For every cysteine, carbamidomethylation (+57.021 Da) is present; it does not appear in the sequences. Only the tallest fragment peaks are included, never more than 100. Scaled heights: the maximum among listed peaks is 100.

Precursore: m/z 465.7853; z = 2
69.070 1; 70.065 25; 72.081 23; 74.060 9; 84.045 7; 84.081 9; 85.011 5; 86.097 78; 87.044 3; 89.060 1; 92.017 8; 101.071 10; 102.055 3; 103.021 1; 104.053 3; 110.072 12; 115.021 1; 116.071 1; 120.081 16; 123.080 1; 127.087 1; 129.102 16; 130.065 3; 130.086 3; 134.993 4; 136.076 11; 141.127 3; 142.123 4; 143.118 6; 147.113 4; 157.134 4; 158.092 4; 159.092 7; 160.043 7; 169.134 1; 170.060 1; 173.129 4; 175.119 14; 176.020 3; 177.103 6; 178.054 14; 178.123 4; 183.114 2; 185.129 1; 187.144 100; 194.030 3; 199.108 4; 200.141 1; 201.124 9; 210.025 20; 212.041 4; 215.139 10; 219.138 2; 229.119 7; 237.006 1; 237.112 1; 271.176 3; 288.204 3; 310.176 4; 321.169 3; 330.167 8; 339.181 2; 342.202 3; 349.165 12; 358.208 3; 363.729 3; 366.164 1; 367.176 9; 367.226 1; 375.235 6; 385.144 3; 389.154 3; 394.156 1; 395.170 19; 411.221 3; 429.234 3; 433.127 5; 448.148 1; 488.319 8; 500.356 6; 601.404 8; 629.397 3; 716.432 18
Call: TIDLLSIR
Estimated confidence: firm, 99%
PTMs: none; Molecular formula: C41H75N11O13; Precursor error: +1.6 ppm; Backbone bonds with an ion: 6 of 7; Protein match: Lipase maturation factor 2 (BN1205_053120, B9QHF5); Protein positions: 684-691; Order not fixed by the main ion series: T1-I2
Fragment annotation: 74.06 a1; 86.10 imm(L/I); 158.09 y1-NH3; 173.13 internal-LS-CO; 175.12 y1; 183.11 internal-LS-H2O; 187.14 a2; 201.12 internal-LS; 215.14 b2; 229.12 internal-ID; 271.18 y2-NH3; 288.20 y2; 330.17 b3; 342.20 internal-IDL; 358.21 y3-NH3; 375.24 y3; 429.23 internal-DLLS; 488.32 y4; 601.40 y5; 716.43 y6

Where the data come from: The sample was prepared from Toxoplasma gondii RH. Sample details: strain: RH; material: tachyzoites (purified from human foreskin fibroblasts); treatment: biotin 160 µM; time: 18 h; medium: D10 medium on human foreskin fibroblasts; extract: streptavidin pull-down of biotinylated proteins, on-bead trypsin digest. Proteins were proteolysed with trypsin. The peptides were measured on Q Exactive.